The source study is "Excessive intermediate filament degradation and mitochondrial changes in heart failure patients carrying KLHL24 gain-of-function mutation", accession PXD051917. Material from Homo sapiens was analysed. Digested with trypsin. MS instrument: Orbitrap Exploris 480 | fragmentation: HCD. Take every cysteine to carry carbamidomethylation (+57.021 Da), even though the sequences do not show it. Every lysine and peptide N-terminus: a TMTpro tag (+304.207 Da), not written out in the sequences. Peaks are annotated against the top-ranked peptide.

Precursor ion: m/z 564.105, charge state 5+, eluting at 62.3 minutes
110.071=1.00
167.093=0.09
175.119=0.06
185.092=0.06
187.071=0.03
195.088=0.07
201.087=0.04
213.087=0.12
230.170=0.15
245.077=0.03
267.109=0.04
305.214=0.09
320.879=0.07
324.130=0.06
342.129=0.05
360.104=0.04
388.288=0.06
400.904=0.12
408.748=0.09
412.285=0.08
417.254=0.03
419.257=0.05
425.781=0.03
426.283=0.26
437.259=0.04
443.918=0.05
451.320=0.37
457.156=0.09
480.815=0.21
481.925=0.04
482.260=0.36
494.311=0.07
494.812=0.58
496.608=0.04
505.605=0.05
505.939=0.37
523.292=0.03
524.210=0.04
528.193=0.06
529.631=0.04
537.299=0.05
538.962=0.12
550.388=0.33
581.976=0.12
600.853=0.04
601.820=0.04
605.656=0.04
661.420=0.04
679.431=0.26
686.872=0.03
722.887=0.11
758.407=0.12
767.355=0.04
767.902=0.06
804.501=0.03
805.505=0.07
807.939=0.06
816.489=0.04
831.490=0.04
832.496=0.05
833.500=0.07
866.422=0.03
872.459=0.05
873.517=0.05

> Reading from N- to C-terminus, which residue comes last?
Lysine, K.

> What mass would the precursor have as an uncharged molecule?
2815.489 Da, from (m/z − 1.00728) × 5.

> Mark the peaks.
imm H = 110.071, internal GH-CO = 167.093, internal PD-CO = 185.092, internal DA = 187.071, internal GH = 195.088, internal EA = 201.087, internal PD = 213.087, internal DE = 245.077, internal HE = 267.109, intact tag = 305.214, internal EGH = 324.130, internal PDE = 342.129, internal DED = 360.104, b5+++ = 400.904, y4++ = 408.748, b1+ = 419.257, b2++ = 426.283, y5++ = 437.259, b6+++ = 443.918, y1+ = 451.320, internal PDED = 457.156, b7+++ = 482.260, b3++ = 494.812, b8+++ = 505.939, internal PDEDA = 528.193, y7++ = 537.299, b9+++ = 538.962, y2+ = 550.388, b10+++ = 581.976, b5++ = 600.853, y8++ = 601.820, b11+++ = 605.656, y3-H2O+ = 661.420, y3+ = 679.431, y10++ = 686.872, b7++ = 722.887, b8++ = 758.407, b9++ = 807.939, y4+ = 816.489, y13++ = 866.422, b10++ = 872.459, y5+ = 873.517

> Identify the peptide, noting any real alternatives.
NKHPDEDAVEAEGHEVK - 99%

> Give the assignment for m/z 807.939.
mz=807.939; ion=b9++; description=the first 9 residues (NKHPDEDAV), charge 2+

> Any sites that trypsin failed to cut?
The chain stayed uncut after K2, which makes 1.

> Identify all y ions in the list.
y1, y2, y3, y4, y5, y7, y8, y10 and y13.